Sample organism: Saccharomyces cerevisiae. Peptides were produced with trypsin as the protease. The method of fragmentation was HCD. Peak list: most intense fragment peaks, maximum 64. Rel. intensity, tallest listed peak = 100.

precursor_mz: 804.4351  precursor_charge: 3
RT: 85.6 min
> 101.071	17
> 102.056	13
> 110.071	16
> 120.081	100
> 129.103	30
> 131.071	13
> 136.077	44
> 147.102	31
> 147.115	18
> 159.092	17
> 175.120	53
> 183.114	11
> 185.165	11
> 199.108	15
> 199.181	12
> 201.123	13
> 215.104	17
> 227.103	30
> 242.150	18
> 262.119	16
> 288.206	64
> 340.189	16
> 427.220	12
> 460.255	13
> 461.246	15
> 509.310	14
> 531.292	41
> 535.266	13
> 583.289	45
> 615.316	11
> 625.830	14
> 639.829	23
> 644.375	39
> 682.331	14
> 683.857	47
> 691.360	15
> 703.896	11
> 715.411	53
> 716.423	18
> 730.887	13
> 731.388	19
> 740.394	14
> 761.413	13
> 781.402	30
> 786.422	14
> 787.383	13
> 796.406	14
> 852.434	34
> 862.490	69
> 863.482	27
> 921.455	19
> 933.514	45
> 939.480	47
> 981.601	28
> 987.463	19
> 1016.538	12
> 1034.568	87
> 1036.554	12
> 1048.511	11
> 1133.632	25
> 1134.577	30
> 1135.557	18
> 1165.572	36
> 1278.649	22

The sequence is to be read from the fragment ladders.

The 3+ precursor ion, m/z 804.4351, has neutral mass 2410.283 Da.

y series, C-terminal end first, starting from the mass of water plus a proton (19.018):
y1 175.120: +156.102 = R
y2 288.206: +113.086 = L/I
y4 460.255: +172.049 = a gap that may be D + G (this step gives no order)
y5 531.292: +71.037 = A
y6 644.375: +113.083 = L/I
y7 715.411: +71.036 = A
y8 862.490: +147.079 = F
y9 933.514: +71.024 = A
y10 1034.568: +101.054 = T
y11 1133.632: +99.064 = V
Step from the last y ion to MH+: 1277.66 = a stretch that the mass alone does not identify

b series | from N-terminus | start H+ (1.007):
b? 535.266: +534.259 = a stretch that the mass alone does not identify
b? 682.331: +147.065 = F
b? 781.402: +99.071 = V
b? 852.434: +71.032 = A
b? 939.480: +87.046 = S
b? 1165.572: +226.092 = a gap that may be E + P (this step gives no order)
b? 1278.649: +113.077 = L/I

That gives {534.259}FVAS{226.092}LVTAFALA{172.049}LR; these steps do not settle the rest. L is written for L/I.

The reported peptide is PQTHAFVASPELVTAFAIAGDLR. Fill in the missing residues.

534.259 = PQTHA (calculated 534.255)
226.092 = PE (calculated 226.095)
172.049 = GD (calculated 172.048)
The peptide's calculated mass is 2410.264 Da.

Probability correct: 99%
Annotated peaks: y1 = 175.120, y2 = 288.206, y4 = 460.255, y5 = 531.292, y6 = 644.375, y7 = 715.411, y8 = 862.490, y9 = 933.514, y10 = 1034.568, y11 = 1133.632, b5 = 535.266, b6 = 682.331, b7 = 781.402, b8 = 852.434, b9 = 939.480, b11 = 1165.572, b11²⁺ = 583.289, b12 = 1278.649, b12²⁺ = 639.829, b9-H2O = 921.455, b14-H2O²⁺ = 730.887, int. VT-H2O = 183.114, int. PE-CO = 199.108, int. VT = 201.123, int. PE = 227.103, int. IAG = 242.150, int. PEL = 340.189, int. SPEL = 427.220, Q immonium = 101.071, E immonium = 102.056, H immonium = 110.071, F immonium = 120.081, b14-H2O²⁺+i = 731.388